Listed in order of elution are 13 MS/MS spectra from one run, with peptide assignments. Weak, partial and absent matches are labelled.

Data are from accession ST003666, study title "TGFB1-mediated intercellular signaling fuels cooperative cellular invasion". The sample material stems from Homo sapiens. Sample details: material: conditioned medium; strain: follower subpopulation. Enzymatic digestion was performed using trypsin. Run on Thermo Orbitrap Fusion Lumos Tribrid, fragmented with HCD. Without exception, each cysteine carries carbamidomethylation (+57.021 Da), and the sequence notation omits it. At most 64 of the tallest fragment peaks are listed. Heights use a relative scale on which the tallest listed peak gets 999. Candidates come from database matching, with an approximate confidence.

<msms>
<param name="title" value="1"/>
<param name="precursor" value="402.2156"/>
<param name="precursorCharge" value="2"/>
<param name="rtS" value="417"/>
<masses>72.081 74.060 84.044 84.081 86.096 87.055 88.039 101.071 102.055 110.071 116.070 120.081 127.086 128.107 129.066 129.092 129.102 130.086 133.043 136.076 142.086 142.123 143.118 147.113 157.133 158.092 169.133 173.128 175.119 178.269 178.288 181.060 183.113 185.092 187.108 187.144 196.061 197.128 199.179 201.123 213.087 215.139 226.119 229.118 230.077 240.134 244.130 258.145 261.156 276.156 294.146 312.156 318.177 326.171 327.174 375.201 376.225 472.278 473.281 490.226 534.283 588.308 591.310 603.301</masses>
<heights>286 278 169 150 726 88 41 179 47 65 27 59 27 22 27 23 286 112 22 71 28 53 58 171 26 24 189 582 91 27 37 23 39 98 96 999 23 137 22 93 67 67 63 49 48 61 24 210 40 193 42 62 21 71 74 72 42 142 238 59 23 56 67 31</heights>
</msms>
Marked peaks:
147.113 y(1) +K
261.156 y(2) +N
318.177 y(3) +G
375.201 y(4) +G
490.226 y(5) +D
201.123 b(2) +SL
129.102 y(1)-H2O
130.086 y(1)-NH3
244.130 y(2)-NH3
183.113 b(2)-H2O
173.128 a(2)
230.077 int. DGG
84.081 K-NH3 immonium
86.096 L/I immonium
87.055 N immonium
88.039 D immonium
Shortlist:
* SLLDGGNK	high, 95%
Chemical formula: C33H58N10O13 | Intensity explained: 35% | Protein match: Agrin (AGRN, O00468) | Taxon: Homo sapiens | Observed mass: 802.417 Da | Order not fixed by the main ion series: S1-L2

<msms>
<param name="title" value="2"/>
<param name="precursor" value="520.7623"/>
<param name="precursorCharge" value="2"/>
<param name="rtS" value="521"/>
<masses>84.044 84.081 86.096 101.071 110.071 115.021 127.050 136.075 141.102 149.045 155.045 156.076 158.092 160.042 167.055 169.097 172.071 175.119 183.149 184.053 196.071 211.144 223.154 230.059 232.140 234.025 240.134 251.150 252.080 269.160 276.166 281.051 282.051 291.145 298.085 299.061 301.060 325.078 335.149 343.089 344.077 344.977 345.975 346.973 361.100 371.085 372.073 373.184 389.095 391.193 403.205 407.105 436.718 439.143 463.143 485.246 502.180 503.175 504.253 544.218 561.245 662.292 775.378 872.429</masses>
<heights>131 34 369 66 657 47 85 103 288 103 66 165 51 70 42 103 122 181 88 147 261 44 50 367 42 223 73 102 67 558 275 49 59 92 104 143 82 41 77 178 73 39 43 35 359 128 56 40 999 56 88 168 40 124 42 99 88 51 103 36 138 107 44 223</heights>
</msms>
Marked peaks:
175.119 y(1) +R
335.149 y(2) +C
561.245 y(4) +PE
662.292 y(5) +T
775.378 y(6) +I
872.429 y(7) +P
436.718 y(7)++
485.246 y(8)++ +P
169.097 b(2) +AP
158.092 y(1)-NH3
544.218 y(4)-NH3
141.102 a(2)
84.044 E-H2O immonium
86.096 L/I immonium
Shortlist:
* APPITPECR	very high, 99%
Chemical formula: C44H73N13O14S | Intensity explained: 21% | Protein match: Secretogranin-1 (CHGB, P05060) | Taxon: Homo sapiens | Observed mass: 1039.510 Da | Order not fixed by the main ion series: P6-E7

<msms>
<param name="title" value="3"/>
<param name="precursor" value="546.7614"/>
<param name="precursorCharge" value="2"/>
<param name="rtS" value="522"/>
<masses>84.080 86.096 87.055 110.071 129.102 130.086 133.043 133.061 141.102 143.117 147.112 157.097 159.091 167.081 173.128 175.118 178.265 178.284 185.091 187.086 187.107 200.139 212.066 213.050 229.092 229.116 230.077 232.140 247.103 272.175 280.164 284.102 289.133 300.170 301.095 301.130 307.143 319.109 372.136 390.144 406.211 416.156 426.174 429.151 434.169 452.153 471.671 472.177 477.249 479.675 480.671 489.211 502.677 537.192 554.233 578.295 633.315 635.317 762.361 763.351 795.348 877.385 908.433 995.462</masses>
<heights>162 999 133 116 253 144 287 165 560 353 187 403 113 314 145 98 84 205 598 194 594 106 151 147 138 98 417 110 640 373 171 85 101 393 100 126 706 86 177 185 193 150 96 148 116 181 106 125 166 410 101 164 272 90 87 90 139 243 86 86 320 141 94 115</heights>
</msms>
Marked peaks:
147.112 y(1) +K
307.143 y(2) +C
406.211 y(3) +V
477.249 y(4) +A
578.295 y(5) +T
635.317 y(6) +G
795.348 y(7) +C
908.433 y(8) +I
995.462 y(9) +S
185.091 b(2) +PS
129.102 y(1)-H2O
130.086 y(1)-NH3
289.133 y(2)-H2O
167.081 b(2)-H2O
280.164 b(3)-H2O
157.097 a(2)
301.095 int. CGT-H2O
319.109 int. CGT
390.144 int. CGTA
84.080 K-NH3 immonium
86.096 L/I immonium
133.043 C(cam) immonium
Shortlist:
* PSICGTAVCK	very high, 99%
Chemical formula: C44H77N13O15S2 | Intensity explained: 42% | Protein match: Vitamin K-dependent protein S (PROS1, P07225) | Taxon: Homo sapiens | Observed mass: 1091.508 Da | Order not fixed by the main ion series: none

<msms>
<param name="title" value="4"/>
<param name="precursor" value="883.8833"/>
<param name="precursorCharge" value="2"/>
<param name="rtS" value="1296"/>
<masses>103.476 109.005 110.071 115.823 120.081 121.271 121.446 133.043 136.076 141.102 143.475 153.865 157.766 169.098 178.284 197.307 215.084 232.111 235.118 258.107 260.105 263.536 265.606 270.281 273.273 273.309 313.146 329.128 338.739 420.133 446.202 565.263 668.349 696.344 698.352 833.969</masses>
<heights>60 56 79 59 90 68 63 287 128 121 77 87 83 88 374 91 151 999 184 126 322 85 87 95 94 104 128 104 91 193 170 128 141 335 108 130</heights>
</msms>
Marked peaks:
565.263 y(5)
260.105 b(2) +CV
420.133 b(3) +C
133.043 a(1)
232.111 a(2)
446.202 int. PGYQ
696.344 int. PGYQLH
110.071 H immonium
136.076 Y immonium
Shortlist:
* CVCSPGYQLHPSQAY	low, 55%
Observed mass: 1765.752 Da

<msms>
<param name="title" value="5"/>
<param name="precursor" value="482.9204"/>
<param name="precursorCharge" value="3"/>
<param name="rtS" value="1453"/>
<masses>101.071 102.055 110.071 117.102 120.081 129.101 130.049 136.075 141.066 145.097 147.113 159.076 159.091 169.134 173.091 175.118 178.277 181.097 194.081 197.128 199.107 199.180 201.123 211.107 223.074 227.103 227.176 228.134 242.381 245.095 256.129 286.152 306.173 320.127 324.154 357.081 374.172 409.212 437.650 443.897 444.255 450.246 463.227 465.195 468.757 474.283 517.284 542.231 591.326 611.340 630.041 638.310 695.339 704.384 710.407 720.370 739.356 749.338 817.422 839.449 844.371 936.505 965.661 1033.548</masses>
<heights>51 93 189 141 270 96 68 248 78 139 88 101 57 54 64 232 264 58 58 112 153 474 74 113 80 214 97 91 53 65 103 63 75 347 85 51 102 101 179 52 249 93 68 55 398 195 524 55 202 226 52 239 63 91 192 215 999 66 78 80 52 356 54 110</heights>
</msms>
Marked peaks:
175.118 y(1) +R
474.283 y(3) +WL
611.340 y(4) +H
306.173 y(4)++
710.407 y(5) +V
839.449 y(6) +E
936.505 y(7) +P
468.757 y(7)++
1033.548 y(8) +P
517.284 y(8)++
228.134 b(2) +VQ
211.107 b(2)-NH3
324.154 int. EPP
463.227 int. PEVH
101.071 Q immonium
102.055 E immonium
110.071 H immonium
159.091 W immonium
Shortlist:
* VQGEPPEVHWLR	very high, 99%
Chemical formula: C66H99N19O18 | Intensity explained: 32% | Protein match: Tyrosine-protein kinase receptor UFO (AXL, P30530) | Taxon: Homo sapiens | Observed mass: 1445.739 Da | Order not fixed by the main ion series: V1-Q2, G3-E4, W10-L11

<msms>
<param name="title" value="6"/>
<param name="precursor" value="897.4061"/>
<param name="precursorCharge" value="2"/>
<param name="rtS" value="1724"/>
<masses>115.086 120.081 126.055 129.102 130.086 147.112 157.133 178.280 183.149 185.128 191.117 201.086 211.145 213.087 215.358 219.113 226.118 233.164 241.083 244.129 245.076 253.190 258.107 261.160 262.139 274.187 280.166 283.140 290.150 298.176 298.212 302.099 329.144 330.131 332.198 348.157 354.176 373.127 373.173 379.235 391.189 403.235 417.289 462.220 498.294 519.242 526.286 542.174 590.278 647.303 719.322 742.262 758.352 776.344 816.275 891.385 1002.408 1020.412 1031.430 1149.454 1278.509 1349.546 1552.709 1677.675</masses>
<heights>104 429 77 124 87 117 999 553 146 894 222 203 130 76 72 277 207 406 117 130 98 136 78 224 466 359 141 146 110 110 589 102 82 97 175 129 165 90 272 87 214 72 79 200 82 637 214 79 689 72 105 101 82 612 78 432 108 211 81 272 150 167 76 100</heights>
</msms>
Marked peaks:
147.112 y(1) +K
262.139 y(2) +D
462.220 y(4) +AE
519.242 y(5) +G
590.278 y(6) +A
719.322 y(7) +E
776.344 y(8) +G
1020.412 y(10) +ED
1149.454 y(11) +E
1278.509 y(12) +E
1349.546 y(13) +A
185.128 b(2) +AL
298.212 b(3) +L
129.102 y(1)-H2O
130.086 y(1)-NH3
244.129 y(2)-H2O
373.173 y(3)-H2O
1002.408 y(10)-H2O
157.133 a(2)
191.117 int. FA-CO
201.086 int. AE
219.113 int. FA
233.164 int. LF-CO
245.076 int. ED
258.107 int. GEA
261.160 int. LF
302.099 int. EDG
329.144 int. EAGA
330.131 int. AEE
332.198 int. LFA
348.157 int. FAE
120.081 F immonium
Shortlist:
* ALLFAEEEDGEAGAEDK	very high, 99%
Chemical formula: C76H116N18O32 | Intensity explained: 67% | Protein match: Neurosecretory protein VGF (VGF, O15240) | Taxon: Homo sapiens | Observed mass: 1792.798 Da | Order not fixed by the main ion series: A1-L2, E8-D9, A14-E15

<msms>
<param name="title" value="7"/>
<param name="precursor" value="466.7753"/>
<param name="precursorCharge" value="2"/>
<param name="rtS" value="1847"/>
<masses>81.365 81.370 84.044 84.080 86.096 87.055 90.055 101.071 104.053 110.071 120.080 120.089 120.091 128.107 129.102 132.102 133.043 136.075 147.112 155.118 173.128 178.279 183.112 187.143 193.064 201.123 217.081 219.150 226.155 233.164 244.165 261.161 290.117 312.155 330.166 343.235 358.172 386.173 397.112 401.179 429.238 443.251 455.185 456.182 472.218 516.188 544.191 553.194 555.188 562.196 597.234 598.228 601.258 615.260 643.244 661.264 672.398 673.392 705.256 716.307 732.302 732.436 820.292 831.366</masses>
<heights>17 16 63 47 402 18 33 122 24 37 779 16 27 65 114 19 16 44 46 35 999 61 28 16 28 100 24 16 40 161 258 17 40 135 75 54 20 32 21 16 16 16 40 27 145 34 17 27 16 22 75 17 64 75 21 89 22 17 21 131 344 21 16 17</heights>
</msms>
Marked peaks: -
Shortlist: not identified
Observed mass: 931.536 Da

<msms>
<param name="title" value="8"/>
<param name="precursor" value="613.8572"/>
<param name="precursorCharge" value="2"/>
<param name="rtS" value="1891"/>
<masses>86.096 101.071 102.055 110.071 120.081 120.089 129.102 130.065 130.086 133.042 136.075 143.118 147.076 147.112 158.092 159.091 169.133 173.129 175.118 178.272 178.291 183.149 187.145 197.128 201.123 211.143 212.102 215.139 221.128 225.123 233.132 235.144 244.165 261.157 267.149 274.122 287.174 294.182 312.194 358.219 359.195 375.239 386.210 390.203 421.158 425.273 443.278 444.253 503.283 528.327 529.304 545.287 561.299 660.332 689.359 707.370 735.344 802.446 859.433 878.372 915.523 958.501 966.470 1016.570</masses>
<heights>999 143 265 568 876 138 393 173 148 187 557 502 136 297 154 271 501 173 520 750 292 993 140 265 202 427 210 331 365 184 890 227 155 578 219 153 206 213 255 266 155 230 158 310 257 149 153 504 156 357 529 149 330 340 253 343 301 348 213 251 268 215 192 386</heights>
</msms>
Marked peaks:
175.118 y(1) +R
375.239 y(3) +TV
561.299 y(5) +AD
689.359 y(6) +Q
802.446 y(7) +L
915.523 y(8) +L
1016.570 y(9) +T
211.143 b(2) +PL
312.194 b(3) +T
425.273 b(4) +L
158.092 y(1)-NH3
294.182 b(3)-H2O
183.149 a(2)
86.096 L/I immonium
101.071 Q immonium
Shortlist:
* PLTLLQADTVR	very high, 99%
Chemical formula: C54H95N15O17 | Intensity explained: 27% | Protein match: Sulfhydryl oxidase 1 (QSOX1, O00391) | Taxon: Homo sapiens | Observed mass: 1225.700 Da | Order not fixed by the main ion series: P1-L2, A7-D8, T9-V10

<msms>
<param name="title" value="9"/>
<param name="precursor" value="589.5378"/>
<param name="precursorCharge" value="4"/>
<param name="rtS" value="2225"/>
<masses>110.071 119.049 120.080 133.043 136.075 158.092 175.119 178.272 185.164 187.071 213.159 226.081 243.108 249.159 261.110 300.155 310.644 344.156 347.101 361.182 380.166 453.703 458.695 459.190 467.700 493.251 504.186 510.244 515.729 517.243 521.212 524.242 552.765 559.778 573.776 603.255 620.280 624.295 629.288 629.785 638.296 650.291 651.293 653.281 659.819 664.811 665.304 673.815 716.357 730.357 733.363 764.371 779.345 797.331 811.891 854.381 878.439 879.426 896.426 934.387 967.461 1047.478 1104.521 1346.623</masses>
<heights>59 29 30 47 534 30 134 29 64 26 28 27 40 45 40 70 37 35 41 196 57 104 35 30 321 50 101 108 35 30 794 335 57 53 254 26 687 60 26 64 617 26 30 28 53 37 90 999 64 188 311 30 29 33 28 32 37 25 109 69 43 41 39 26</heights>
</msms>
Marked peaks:
175.119 y(1) +R
361.182 y(3) +GE
521.212 y(4) +C
261.110 y(4)++
620.280 y(5) +V
310.644 y(5)++
733.363 y(6) +L
896.426 y(7) +Y
243.108 b(2) +NQ
380.166 b(3) +H
493.251 b(4) +L
653.281 b(5) +C
797.331 b(7) +GS
934.387 b(8) +H
467.700 b(8)++
1047.478 b(9) +L
524.242 b(9)++
573.776 b(10)++ +V
638.296 b(11)++ +E
1346.623 b(12) +A
673.815 b(12)++
730.357 b(13)++ +L
811.891 b(14)++ +Y
158.092 y(1)-NH3
344.156 y(3)-NH3
504.186 y(4)-NH3
603.255 y(5)-NH3
226.081 b(2)-NH3
458.695 b(8)-H2O++
459.190 b(8)-NH3++
515.729 b(9)-NH3++
629.288 b(11)-H2O++
629.785 b(11)-NH3++
664.811 b(12)-H2O++
665.304 b(12)-NH3++
185.164 int. LV-CO
187.071 int. GE
213.159 int. LV
300.155 int. VEA
347.101 int. CGE
110.071 H immonium
133.043 C(cam) immonium
136.075 Y immonium
Shortlist:
* NQHLCGSHLVEALYLVCGER	very high, 99%
Chemical formula: C100H159N31O31S2 | Intensity explained: 88% | Observed mass: 2354.122 Da | Order not fixed by the main ion series: N1-Q2, G6-S7, G18-E19

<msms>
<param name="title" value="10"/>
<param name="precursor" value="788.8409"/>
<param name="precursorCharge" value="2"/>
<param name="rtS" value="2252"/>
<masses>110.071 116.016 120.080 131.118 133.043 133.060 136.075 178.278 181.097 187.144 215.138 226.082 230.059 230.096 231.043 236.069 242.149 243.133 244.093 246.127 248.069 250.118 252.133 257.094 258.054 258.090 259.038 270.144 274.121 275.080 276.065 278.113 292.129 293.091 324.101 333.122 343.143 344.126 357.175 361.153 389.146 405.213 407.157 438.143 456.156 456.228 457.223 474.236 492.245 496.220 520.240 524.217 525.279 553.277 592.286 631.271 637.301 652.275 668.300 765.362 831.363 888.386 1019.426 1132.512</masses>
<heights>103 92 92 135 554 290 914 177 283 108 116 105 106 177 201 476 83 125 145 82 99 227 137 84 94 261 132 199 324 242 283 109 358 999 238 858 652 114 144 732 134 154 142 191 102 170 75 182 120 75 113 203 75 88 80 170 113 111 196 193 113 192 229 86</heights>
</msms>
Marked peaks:
133.060 y(1) +N
293.091 y(2) +C
456.156 y(3) +Y
274.121 b(2) +IC
361.153 b(3) +S
474.236 b(4) +L
637.301 b(5) +Y
765.362 b(6) +Q
275.080 y(2)-H2O
276.065 y(2)-NH3
438.143 y(3)-H2O
343.143 b(3)-H2O
456.228 b(4)-H2O
246.127 a(2)
357.175 int. LEN
389.146 int. ENY-H2O
405.213 int. LYQ
407.157 int. ENY
492.245 int. SLYQ
520.240 int. LENY
524.217 int. CSLY
133.043 C(cam) immonium
136.075 Y immonium
Shortlist:
* ICSLYQLENYCN	very high, 99%
Chemical formula: C67H101N17O23S2 | Intensity explained: 50% | Protein match: Insulin (INS, P01308) | Taxon: Homo sapiens | Observed mass: 1575.667 Da | Order not fixed by the main ion series: I1-C2, L7-N9

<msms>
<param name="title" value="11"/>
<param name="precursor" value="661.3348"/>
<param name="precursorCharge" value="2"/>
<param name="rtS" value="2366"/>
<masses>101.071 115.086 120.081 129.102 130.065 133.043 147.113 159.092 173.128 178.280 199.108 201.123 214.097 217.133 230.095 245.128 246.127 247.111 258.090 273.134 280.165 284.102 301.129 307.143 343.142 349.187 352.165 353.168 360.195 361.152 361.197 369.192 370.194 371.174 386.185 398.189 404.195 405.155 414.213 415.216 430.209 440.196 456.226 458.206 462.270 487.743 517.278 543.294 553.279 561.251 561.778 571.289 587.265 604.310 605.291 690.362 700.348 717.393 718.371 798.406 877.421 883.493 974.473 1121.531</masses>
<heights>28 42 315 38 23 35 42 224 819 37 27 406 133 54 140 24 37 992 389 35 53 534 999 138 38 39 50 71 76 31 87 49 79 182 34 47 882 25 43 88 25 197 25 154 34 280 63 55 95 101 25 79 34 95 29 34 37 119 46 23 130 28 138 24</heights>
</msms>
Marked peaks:
147.113 y(1) +K
307.143 y(2) +C
404.195 y(3) +P
517.278 y(4) +I
604.310 y(5) +S
717.393 y(6) +L
877.421 y(7) +C
974.473 y(8) +P
487.743 y(8)++
201.123 b(2) +TV
129.102 y(1)-H2O
386.185 y(3)-H2O
430.209 y(7)-H2O++
587.265 b(5)-H2O
700.348 b(6)-H2O
173.128 a(2)
343.142 int. CLS-H2O
361.152 int. CLS
371.174 int. PCL
405.155 int. FPC
458.206 int. PCLS
571.289 int. PCLSI
120.081 F immonium
133.043 C(cam) immonium
Shortlist:
* TVFPCLSIPCK	very high, 99%
Chemical formula: C59H96N14O16S2 | Intensity explained: 45% | Protein match: Metalloproteinase inhibitor 1 (TIMP1, P01033) | Taxon: Homo sapiens | Observed mass: 1320.655 Da | Order not fixed by the main ion series: T1-V2

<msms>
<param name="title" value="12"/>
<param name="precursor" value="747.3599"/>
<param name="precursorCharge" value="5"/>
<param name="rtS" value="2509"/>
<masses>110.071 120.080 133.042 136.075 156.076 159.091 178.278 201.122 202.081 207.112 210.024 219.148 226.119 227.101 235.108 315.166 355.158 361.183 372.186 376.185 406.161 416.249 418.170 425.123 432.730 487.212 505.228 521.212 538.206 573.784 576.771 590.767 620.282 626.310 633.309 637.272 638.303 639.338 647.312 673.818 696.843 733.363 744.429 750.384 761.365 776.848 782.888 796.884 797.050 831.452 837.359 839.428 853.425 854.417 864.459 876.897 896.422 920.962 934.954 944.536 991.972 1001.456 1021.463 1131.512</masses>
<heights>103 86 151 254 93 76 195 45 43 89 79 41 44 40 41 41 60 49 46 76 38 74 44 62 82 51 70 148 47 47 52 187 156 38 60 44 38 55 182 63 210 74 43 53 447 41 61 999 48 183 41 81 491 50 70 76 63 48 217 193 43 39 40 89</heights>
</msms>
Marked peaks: -
Shortlist: no peptide assigned
Observed mass: 3731.763 Da

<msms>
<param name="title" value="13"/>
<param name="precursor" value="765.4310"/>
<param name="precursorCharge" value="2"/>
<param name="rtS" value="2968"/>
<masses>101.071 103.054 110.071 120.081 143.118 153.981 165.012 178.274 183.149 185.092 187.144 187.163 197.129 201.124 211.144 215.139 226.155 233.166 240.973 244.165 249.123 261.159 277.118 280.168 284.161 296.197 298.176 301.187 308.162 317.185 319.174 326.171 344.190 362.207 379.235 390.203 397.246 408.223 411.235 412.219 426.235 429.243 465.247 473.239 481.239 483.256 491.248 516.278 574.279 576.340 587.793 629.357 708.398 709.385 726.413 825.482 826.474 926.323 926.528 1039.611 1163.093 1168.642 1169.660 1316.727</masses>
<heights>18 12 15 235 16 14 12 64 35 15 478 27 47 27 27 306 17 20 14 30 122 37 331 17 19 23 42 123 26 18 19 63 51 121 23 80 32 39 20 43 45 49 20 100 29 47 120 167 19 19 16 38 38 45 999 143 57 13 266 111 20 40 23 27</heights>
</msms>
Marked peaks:
244.165 y(2) +PK
301.187 y(3) +G
429.243 y(4) +Q
516.278 y(5) +S
629.357 y(6) +L
726.413 y(7) +P
825.482 y(8) +V
926.528 y(9) +T
1039.611 y(10) +I
215.139 b(2) +TL
362.207 b(3) +F
491.248 b(4) +E
226.155 y(2)-H2O
284.161 y(3)-NH3
411.235 y(4)-H2O
412.219 y(4)-NH3
708.398 y(7)-H2O
709.385 y(7)-NH3
197.129 b(2)-H2O
473.239 b(4)-H2O
187.144 a(2)
183.149 int. PL-CO
201.124 int. TV
211.144 int. PL
233.166 int. LF-CO
249.123 int. FE-CO
261.159 int. LF
277.118 int. FE
280.168 int. TVP-H2O
298.176 int. TVP
390.203 int. LFE
397.246 int. VPLS
426.235 int. PLSQ
483.256 int. PLSQG
101.071 Q immonium
120.081 F immonium
Shortlist:
* TLFEITVPLSQGPK	very high, 99%
Chemical formula: C71H116N16O21 | Intensity explained: 86% | Protein match: Vascular endothelial growth factor C (VEGFC, P49767) | Taxon: Homo sapiens | Observed mass: 1528.847 Da | Order not fixed by the main ion series: T1-L2, P13-K14